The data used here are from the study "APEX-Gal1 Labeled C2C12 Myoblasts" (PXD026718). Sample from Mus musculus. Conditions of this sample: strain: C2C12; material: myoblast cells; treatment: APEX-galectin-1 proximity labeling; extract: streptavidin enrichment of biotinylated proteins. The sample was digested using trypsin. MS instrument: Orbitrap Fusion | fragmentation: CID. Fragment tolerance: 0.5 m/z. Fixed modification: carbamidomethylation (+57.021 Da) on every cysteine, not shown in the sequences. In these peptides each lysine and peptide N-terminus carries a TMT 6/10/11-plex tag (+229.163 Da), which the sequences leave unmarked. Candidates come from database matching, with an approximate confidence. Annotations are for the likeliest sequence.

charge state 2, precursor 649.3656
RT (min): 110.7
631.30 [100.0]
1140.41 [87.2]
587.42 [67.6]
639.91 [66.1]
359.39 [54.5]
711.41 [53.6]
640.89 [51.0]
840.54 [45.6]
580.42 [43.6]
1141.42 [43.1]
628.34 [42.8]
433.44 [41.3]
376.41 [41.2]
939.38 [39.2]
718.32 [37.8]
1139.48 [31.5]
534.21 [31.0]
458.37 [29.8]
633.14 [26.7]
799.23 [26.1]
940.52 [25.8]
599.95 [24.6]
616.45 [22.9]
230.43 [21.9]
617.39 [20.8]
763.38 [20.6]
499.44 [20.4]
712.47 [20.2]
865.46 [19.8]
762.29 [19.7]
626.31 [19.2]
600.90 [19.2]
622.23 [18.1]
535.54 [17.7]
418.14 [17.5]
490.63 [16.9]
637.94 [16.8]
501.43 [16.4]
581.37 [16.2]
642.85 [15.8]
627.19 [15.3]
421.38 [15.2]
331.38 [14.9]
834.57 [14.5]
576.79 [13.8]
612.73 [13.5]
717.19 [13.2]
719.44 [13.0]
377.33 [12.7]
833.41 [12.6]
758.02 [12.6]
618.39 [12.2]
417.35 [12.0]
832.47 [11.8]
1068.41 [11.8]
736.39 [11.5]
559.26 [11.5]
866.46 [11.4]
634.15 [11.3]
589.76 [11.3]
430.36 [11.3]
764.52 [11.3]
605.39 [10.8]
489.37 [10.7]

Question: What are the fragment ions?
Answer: 376.41 = y1 +K; 433.44 = y2 +G; 580.42 = y3 +F; 711.41 = y4 +M; 840.54 = y5 +E; 939.38 = y6 +V; 359.39 = b1 +E; 458.37 = b2 +V; 587.42 = b3 +E; 718.32 = b4 +M; 865.46 = b5 +F; 331.38 = a1; 430.36 = a2; 559.26 = a3; 639.91 = precursor-H2O^2; 377.33 = y1 M+1; 581.37 = y3 M+1; 712.47 = y4 M+1; 719.44 = b4 M+1; 866.46 = b5 M+1; 940.52 = y6 M+1

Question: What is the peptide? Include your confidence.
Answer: EVEMFGK, 0.99

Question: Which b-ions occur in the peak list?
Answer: b1, b2, b3, b4 and b5.

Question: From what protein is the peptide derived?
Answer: Inactive tyrosine-protein kinase 7 (Ptk7, Q8BKG3), residues 838 to 844.

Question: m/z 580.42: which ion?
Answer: m/z: 580.42 | Ion: y3 | Description: the last 3 residues (FGK), charge 1+